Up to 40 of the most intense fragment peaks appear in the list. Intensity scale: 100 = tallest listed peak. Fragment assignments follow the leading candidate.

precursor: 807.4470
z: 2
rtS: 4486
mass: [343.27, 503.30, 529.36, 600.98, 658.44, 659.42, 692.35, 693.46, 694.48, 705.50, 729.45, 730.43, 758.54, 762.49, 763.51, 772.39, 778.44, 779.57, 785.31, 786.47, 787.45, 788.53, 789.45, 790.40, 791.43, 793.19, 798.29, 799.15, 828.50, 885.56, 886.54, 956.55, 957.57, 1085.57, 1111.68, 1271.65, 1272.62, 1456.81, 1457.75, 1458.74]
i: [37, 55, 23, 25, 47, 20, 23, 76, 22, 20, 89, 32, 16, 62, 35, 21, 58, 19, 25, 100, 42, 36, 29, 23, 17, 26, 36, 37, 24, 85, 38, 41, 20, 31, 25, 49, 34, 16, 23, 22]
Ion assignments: b1 (343.27) | y4 (503.30) | b2 (529.36) | b3 (658.44) | b3 isotope (659.42) | y6 (729.45) | y6 isotope (730.43) | a4 (758.54) | b4 (786.47) | b4 isotope (787.45) | parent-H2O^2+ (798.29) | y7 (828.50) | b5 (885.56) | b5 isotope (886.54) | y8 (956.55) | y8 isotope (957.57) | y9 (1085.57) | b7 (1111.68) | y10 (1271.65) | y10 isotope (1272.62)
Candidate: [TMT6plex]-LWEQVPESQLR - 99%
Modified residues: a TMT 6/10/11-plex tag on the N-terminus | Molecular formula: C70[13C]4H117N18[15N]O21 | Calculated mass: 1612.8776 Da | Precursor mass error: +1.1 ppm | Bonds covered: 6 of 10 | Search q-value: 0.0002

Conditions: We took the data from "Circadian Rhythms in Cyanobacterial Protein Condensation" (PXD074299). Organism of origin: Synechococcus elongatus PCC 7942 = FACHB-805. Sample conditions: strain: PCC 7942; time: dawn; extract: soluble supernatant fraction. The enzyme used for digestion was trypsin. How were the spectra acquired? On Orbitrap Fusion Lumos, using CID. Fragment m/z values are accurate only to about 0.5.